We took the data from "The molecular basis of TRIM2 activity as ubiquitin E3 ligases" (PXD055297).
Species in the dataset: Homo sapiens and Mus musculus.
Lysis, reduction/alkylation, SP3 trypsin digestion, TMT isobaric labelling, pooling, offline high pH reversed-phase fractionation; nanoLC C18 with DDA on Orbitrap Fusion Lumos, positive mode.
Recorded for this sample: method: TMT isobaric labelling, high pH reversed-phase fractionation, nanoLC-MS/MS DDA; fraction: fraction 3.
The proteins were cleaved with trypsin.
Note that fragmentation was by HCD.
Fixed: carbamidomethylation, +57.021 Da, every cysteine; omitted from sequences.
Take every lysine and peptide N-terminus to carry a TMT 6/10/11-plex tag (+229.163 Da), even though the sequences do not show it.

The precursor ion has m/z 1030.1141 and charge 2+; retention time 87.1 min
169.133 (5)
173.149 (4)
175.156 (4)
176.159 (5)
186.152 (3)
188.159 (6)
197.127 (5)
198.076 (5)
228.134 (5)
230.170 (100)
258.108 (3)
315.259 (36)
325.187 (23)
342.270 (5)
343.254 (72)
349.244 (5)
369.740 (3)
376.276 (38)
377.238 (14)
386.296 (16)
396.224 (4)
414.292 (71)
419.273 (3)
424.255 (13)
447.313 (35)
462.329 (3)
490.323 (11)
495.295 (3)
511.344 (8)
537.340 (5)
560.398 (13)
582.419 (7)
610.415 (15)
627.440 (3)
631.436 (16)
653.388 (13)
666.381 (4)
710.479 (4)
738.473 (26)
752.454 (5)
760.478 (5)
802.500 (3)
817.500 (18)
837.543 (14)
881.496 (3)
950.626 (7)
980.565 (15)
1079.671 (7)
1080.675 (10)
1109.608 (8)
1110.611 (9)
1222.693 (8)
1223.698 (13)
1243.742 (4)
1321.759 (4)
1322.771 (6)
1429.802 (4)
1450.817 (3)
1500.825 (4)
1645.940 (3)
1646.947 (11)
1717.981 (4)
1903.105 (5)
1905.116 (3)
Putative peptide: LAPVQVLEYGEAIAK (confident)
Modifications: only the fixed ones; Molecular formula: C90[13C]8H161N19[15N]2O26; Calculated monoisotopic mass: 2058.2131 Da; Mass error: +0.3 ppm; Explained intensity: 79%; Backbone bonds with an ion: 14 of 14; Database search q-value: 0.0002; Species: Mus musculus; Order not fixed by the main ion series: none
Peak labels:
* 376.28 = y1 +K
* 447.31 = y2 +A
* 560.40 = y3 +I
* 631.44 = y4 +A
* 760.48 = y5 +E
* 817.50 = y6 +G
* 980.57 = y7 +Y
* 1109.61 = y8 +E
* 1222.69 = y9 +L
* 1321.76 = y10 +V
* 1645.94 = y13 +PVQ
* 343.25 = b1 +L
* 414.29 = b2 +A
* 511.34 = b3 +P
* 610.42 = b4 +V
* 738.47 = b5 +Q
* 837.54 = b6 +V
* 950.63 = b7 +L
* 1079.67 = b8 +E
* 315.26 = a1
* 386.30 = a2
* 582.42 = a4
* 710.48 = a5
* 169.13 = int. PV-CO
* 197.13 = int. PV
* 228.13 = int. VQ
* 258.11 = int. GEA
* 325.19 = int. PVQ
* 396.22 = int. APVQ
* 424.26 = int. PVQV
* 537.34 = int. PVQVL
* 666.38 = int. PVQVLE
* 230.17 = whole tag
* 1110.61 = y8 13C